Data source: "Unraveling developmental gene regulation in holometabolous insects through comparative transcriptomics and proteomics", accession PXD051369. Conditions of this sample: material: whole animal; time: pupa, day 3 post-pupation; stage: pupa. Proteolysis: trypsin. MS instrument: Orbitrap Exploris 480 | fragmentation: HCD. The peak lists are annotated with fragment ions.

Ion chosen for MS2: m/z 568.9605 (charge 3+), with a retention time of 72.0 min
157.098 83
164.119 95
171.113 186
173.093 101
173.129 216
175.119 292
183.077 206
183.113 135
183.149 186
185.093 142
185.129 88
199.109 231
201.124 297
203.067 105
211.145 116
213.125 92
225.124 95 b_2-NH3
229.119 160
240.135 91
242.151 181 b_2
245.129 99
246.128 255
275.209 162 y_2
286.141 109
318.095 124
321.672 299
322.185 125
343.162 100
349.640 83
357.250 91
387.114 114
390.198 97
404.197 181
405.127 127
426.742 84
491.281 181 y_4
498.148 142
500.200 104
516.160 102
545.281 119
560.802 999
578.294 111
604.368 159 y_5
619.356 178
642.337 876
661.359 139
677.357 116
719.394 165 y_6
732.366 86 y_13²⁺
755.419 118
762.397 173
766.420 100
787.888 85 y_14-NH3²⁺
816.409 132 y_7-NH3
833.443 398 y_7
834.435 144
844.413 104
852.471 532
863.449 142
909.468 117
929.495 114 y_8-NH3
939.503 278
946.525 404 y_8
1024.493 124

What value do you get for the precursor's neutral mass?
1703.860 Da, calculated as (m/z − 1.00728) × 3.

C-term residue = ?
K, that is, lysine.

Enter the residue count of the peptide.
It has 15 residues.

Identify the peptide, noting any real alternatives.
IQSDDSLLNDLSEKK, 99%

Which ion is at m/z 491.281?
m/z 491.281, ion y_4, the last 4 residues (SEKK), charge 1+.